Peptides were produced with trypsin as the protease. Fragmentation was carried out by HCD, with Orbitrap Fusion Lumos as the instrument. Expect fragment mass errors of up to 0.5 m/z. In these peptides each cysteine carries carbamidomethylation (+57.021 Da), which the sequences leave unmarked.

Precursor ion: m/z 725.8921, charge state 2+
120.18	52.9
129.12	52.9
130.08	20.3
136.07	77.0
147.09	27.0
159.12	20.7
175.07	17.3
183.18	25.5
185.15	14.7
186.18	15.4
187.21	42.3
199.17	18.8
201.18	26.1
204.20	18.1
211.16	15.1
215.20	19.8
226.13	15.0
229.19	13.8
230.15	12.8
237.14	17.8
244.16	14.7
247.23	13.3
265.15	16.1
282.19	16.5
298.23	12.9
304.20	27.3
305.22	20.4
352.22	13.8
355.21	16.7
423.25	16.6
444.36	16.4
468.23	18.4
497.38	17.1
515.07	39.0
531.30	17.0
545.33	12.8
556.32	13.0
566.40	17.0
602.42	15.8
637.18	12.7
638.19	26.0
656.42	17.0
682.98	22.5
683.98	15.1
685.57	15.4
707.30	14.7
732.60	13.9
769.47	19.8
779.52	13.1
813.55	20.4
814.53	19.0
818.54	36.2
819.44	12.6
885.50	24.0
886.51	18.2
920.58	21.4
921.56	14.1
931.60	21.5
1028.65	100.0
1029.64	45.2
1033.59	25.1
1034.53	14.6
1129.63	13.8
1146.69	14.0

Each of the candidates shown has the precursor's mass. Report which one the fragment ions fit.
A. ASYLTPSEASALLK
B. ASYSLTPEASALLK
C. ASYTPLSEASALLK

C
Matched b and y fragment ions: 8 for A, 7 for B and 12 for C.

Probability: 99%
Peak assignments: 147.09: y1 +K; 444.36: y4 +ALL; 531.30: y5 +S; 602.42: y6 +A; 818.54: y8 +SE; 931.60: y9 +L; 1028.65: y10 +P; 515.07: y10 2+; 1129.63: y11 +T; 159.12: b2 +AS; 423.25: b4 +YT; 920.58: b9; 129.12: y1-H2O; 304.20: b3-H2O; 136.07: imm. Y; 819.44: y8 M+1; 921.56: b9 M+1; 1029.64: y10 M+1